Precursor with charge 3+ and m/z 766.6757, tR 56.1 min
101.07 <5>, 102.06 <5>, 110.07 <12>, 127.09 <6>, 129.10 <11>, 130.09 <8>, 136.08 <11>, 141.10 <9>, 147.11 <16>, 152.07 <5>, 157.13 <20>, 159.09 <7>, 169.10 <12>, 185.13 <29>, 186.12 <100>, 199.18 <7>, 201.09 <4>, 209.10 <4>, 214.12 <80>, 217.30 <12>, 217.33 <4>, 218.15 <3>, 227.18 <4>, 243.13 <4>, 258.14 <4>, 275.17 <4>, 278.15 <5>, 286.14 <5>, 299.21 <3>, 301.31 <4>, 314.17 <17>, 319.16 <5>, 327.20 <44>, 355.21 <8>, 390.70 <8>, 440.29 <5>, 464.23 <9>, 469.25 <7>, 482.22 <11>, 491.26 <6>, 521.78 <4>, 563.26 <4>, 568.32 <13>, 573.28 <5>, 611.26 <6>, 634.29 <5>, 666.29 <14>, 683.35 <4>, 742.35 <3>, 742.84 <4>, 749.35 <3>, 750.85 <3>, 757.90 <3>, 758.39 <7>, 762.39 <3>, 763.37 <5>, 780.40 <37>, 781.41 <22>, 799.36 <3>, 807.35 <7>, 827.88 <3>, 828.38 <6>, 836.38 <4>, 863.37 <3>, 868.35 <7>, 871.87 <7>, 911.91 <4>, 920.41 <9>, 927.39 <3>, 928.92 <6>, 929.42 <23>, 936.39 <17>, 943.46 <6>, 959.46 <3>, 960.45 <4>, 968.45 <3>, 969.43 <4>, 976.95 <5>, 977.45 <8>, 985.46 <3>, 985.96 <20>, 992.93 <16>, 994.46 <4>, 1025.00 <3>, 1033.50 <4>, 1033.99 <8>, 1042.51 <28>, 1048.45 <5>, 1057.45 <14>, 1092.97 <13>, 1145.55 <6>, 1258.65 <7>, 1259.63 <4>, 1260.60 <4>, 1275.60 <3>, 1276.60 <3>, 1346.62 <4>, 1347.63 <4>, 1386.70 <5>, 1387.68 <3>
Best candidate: IAELEEERSQGSTSN(+0.98)SDWMK, probability 98%
Modifications: deamidation on N15
Chemical formula: C94H148N26O39S
Bonds covered: 11 of 19
Source protein: Microtubule-associated protein 1B (Map1b, P14873)
Residues: 328-347
Order not fixed by the main ion series: E7-T13, S14-N15, S16-D17
Peak assignments: 147.11 (y1), 278.15 (y2), 464.23 (y3), 666.29 (y5), 868.35 (y7), 807.35 (y14 2+), 871.87 (y15 2+), 936.39 (y16 2+), 992.93 (y17 2+), 1057.45 (y18 2+), 1092.97 (y19 2+), 185.13 (b2), 314.17 (b3), 129.10 (y1-H2O), 130.09 (y1-NH3), 927.39 (y16-H2O 2+), 1048.45 (y18-H2O 2+), 750.85 (b14-NH3 2+), 157.13 (a2), 101.07 (immonium Q), 102.06 (immonium E), 159.09 (immonium W)

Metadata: Sample species: Mus musculus. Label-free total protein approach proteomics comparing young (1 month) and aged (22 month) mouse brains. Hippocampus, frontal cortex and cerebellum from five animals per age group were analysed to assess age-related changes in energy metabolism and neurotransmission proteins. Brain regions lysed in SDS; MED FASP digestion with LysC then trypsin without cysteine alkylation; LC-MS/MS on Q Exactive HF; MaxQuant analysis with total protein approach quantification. Conditions of this sample: strain: C57BL/10J; extract: SDS lysate, MED FASP LysC and trypsin digest. Proteolysis was carried out with trypsin. Setup: Q Exactive HF, HCD.